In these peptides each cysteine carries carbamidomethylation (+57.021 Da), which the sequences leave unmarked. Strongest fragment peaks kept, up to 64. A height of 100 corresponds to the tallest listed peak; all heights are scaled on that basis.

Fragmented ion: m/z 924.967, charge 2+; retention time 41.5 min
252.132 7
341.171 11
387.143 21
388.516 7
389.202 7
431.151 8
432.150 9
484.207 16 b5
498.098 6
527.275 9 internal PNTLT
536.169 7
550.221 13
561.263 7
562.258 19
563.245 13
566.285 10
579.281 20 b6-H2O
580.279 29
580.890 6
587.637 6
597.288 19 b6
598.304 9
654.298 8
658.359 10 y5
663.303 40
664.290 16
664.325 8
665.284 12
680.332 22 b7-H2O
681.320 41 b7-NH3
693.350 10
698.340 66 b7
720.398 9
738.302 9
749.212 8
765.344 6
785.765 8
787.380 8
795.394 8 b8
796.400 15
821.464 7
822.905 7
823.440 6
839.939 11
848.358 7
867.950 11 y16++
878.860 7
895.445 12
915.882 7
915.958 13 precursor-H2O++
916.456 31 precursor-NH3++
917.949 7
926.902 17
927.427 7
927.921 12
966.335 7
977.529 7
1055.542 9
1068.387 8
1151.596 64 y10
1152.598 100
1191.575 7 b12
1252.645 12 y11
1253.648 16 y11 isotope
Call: NGPNTLTPPPTTPEWVK
Assignment confidence: 0.90
Calculated monoisotopic mass: 1847.9418 Da; Matched intensity: 38%; Backbone bonds with an ion: 6 of 16

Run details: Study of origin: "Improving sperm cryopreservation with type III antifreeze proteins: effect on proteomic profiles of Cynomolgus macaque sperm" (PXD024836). Sample details: organism: Macaca fascicularis; material: sperm. The peptides result from digestion with trypsin. MS instrument: timsTOF Pro.